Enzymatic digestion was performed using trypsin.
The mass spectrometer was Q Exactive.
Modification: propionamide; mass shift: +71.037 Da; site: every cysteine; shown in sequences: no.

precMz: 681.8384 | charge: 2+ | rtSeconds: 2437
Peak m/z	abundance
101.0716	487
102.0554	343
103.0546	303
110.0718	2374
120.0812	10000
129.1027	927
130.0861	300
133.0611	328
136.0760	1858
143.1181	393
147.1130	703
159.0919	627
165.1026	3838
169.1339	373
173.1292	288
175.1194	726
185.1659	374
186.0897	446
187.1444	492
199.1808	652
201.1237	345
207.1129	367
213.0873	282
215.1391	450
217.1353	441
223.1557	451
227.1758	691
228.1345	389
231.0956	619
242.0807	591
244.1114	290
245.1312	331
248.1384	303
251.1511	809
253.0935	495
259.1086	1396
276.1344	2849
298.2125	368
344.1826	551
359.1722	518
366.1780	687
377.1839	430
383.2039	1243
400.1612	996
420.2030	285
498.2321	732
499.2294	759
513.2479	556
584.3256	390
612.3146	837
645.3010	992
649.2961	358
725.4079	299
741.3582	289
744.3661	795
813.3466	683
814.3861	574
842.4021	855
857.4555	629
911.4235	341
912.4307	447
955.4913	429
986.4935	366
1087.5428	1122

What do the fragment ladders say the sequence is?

Since the precursor at m/z 681.8384 has charge 2+, its neutral mass is 1361.662 Da.

y series read C-terminus first; origin at water plus a proton (19.018):
y1 133.0611: +114.0433 = N
y3 383.2039: +250.1428 = possibly H + L/I
y4 498.2321: +115.0282 = D
y5 645.3010: +147.0689 = F
y6 744.3661: +99.0651 = V
y7 857.4555: +113.0894 = L/I
y8 986.4935: +129.0380 = E
y9 1087.5428: +101.0493 = T
Last y ion to MH+: 275.13 = possibly F + Q, or K + M(+15.99)

Stepping through the b ions from the N-terminus, beginning from a proton (1.007):
b2 276.1344: +275.1271 = possibly F + Q, or K + M(+15.99)
b3 377.1839: +101.0495 = T

What the steps support is [275.1271 Da]TELVFD[250.1428 Da]N; they leave the rest open. I and L are not distinguished.

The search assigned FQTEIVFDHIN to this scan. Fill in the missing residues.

275.1271: FQ, 275.127 by calculation
250.1428: HI, 250.143 by calculation
Calculated mass 1361.662 Da; observed 1361.662 Da.

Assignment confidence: firm, 99%
Fragment annotation:
120.0812: immonium F
276.1344: b2
110.0718: immonium H
259.1086: b2-17
383.2039: y3
1087.5428: y9
400.1612: internal-FDH
645.3010: y5
251.1511: internal-HI
744.3661: y6
499.2294: internal-VFDH
498.2321: y4
366.1780: y3-17
857.4555: y7
231.0956: internal-TE
513.2479: internal-FDHI
344.1826: internal-TEI
359.1722: b3-18
253.0935: internal-DH
101.0716: immonium Q
223.1557: internal-HI-28
377.1839: b3
228.1345: y2-18
986.4935: y8
102.0554: immonium E
133.0611: y1
248.1384: a2
213.0873: internal-TE-18